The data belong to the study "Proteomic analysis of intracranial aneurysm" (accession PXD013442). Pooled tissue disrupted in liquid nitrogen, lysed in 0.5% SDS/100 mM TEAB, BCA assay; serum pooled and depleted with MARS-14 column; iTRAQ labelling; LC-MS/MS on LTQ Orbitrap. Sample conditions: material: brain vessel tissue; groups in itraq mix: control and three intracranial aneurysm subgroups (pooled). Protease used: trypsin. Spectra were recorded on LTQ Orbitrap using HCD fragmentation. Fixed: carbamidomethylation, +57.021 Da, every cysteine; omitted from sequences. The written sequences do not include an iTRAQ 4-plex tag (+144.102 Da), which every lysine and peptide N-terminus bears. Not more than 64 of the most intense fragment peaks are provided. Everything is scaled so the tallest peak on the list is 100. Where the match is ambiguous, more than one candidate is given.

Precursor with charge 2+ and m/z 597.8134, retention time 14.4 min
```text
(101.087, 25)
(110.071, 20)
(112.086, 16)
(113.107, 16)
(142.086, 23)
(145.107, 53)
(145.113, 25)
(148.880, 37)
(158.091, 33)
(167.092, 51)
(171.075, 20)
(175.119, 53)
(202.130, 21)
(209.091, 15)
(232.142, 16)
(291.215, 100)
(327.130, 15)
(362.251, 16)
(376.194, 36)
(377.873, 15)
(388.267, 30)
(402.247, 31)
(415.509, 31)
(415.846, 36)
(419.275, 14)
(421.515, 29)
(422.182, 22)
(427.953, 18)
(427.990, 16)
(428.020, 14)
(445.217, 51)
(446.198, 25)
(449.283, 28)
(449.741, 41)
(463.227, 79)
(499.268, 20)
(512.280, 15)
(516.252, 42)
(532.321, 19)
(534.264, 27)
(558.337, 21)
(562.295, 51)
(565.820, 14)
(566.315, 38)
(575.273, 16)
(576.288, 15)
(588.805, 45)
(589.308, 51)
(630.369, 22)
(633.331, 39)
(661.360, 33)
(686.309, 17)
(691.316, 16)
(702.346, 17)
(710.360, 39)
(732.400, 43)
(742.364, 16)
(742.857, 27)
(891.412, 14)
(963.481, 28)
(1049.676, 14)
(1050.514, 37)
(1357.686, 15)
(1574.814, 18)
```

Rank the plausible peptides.
SSGSAVVSGGSR (0.99)

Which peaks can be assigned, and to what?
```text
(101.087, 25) unknown
(110.071, 20) unknown
(112.086, 16) imm(R-17)
(113.107, 16) unknown
(142.086, 23) unknown
(145.107, 53) cleaved tag
(145.113, 25) unknown
(148.880, 37) unknown
(158.091, 33) y1-17
(167.092, 51) unknown
(171.075, 20) unknown
(175.119, 53) y1
(202.130, 21) unknown
(209.091, 15) unknown
(232.142, 16) b1
(291.215, 100) unknown
(327.130, 15) unknown
(362.251, 16) unknown
(376.194, 36) b3
(377.873, 15) unknown
(388.267, 30) unknown
(402.247, 31) unknown
(415.509, 31) unknown
(415.846, 36) unknown
(419.275, 14) unknown
(421.515, 29) unknown
(422.182, 22) unknown
(427.953, 18) unknown
(427.990, 16) unknown
(428.020, 14) unknown
(445.217, 51) b4-18
(446.198, 25) y5-17
(449.283, 28) unknown
(449.741, 41) unknown
(463.227, 79) b4
(499.268, 20) unknown
(512.280, 15) unknown
(516.252, 42) b5-18
(532.321, 19) unknown
(534.264, 27) b5
(558.337, 21) unknown
(562.295, 51) y6
(565.820, 14) unknown
(566.315, 38) unknown
(575.273, 16) unknown
(576.288, 15) unknown
(588.805, 45) prec-18(2+)
(589.308, 51) prec-18(2+) M+1
(630.369, 22) unknown
(633.331, 39) b6
(661.360, 33) y7
(686.309, 17) unknown
(691.316, 16) unknown
(702.346, 17) unknown
(710.360, 39) unknown
(732.400, 43) b7
(742.364, 16) unknown
(742.857, 27) unknown
(891.412, 14) unknown
(963.481, 28) y11
(1049.676, 14) unknown
(1050.514, 37) unknown
(1357.686, 15) unknown
(1574.814, 18) unknown
```

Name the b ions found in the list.
b1, b3, b4, b5, b6 and b7.

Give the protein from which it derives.
Keratin, type II cytoskeletal 2 epidermal (KRT2, P35908), residues 23 to 34.

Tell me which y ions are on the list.
y1, y6, y7 and y11.

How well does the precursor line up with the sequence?
Error 0.0 ppm vs. calculated m/z 597.8134.